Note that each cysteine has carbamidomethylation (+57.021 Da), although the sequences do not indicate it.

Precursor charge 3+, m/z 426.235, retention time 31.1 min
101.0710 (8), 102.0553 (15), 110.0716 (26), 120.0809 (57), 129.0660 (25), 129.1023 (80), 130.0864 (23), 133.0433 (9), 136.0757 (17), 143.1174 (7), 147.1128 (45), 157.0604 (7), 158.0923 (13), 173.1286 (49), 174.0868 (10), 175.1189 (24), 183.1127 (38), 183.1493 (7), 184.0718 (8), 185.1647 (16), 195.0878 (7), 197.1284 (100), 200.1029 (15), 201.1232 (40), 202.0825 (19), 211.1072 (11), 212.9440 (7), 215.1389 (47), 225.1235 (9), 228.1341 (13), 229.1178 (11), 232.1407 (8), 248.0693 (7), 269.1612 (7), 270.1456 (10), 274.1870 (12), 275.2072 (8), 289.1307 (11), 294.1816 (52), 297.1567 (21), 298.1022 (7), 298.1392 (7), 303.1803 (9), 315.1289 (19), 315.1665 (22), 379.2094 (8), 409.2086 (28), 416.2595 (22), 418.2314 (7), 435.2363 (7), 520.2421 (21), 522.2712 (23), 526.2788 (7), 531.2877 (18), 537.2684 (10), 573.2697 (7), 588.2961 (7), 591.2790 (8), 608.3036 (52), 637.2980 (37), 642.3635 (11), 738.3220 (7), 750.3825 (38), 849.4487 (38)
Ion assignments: 101.0710 imm Q, 102.0553 imm E, 158.0923 y1-NH3, 175.1189 y1, 197.1284 b2-H2O, 215.1389 b2, 303.1803 y2, 416.2595 y3, 588.2961 b5
What it could be:
- TLIEMTTAIQR: 0.98
Protein match: Caspase-3 (DPMN_130628, A0A9D4HBC3); Taxon: Dreissena polymorpha; Precursor neutral mass: 1275.683 Da; Order not shown by the fragments: T1-L2, I3-M5, T6-A8

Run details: The sample originates from Dreissena polymorpha. Protein digestion was performed with trypsin. The peptides were measured on Q Exactive.